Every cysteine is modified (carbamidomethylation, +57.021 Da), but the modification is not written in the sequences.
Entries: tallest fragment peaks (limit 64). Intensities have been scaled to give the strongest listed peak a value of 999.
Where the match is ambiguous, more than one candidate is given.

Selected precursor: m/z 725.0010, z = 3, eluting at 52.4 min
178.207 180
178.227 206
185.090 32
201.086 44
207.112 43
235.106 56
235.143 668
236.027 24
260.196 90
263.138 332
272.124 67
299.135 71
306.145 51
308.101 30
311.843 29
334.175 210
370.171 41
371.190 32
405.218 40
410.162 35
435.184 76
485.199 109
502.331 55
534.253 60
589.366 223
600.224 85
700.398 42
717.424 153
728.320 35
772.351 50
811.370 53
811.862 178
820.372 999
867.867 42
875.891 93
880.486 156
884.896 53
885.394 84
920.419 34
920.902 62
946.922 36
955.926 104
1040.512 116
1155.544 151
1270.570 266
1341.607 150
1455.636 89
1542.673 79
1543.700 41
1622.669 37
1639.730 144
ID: VYAAEPSNADDCYQSK(+114.04)LK, high
Mods: a diglycine remnant of ubiquitin on K16 | Backbone bonds with an ion: 15 of 17 | Source protein: Serine racemase (SRR, Q9GZT4) | Location: 206-223 | Organism: Homo sapiens | Order not fixed by the main ion series: V1-Y2, L17-K18
Explained peaks: int. PS = 185.09, int. AE = 201.09, int. YA-28 = 207.11, int. YA = 235.11, a2 = 235.14, y2 = 260.20, b2 = 263.14, int. AAE = 272.12, int. PSN = 299.14, int. YAA = 306.15, b3 = 334.18, int. PSNA = 370.17, b4 = 405.22, int. YAAE = 435.18, int. PSNAD = 485.20, y3 = 502.33, b5 = 534.25, y4 = 589.37, int. PSNADD = 600.22, y5-17 = 700.40, y5 = 717.42, y11^2 = 728.32, y13-18^2 = 811.37, y13-17^2 = 811.86, y13^2 = 820.37, y14-18^2 = 875.89, y6 = 880.49, y14^2 = 884.90, y14^2 isotope = 885.39, y15^2 = 920.42, y16-18^2 = 946.92, y16^2 = 955.93, y7 = 1040.51, y8 = 1155.54, y9 = 1270.57, y10 = 1341.61, y11 = 1455.64, y12 = 1542.67, y13 = 1639.73

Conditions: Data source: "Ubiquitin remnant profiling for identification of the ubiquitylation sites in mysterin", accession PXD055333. Sample origin: Homo sapiens. Conditions of this sample: strain: HEK293T; material: cells; genotype: mysterin RZ finger mutant (H4509A) overexpression; extract: K-ε-GG ubiquitin remnant peptide enrichment. Digestion was done with trypsin. Acquisition details: instrument Orbitrap Fusion Lumos, fragmentation HCD.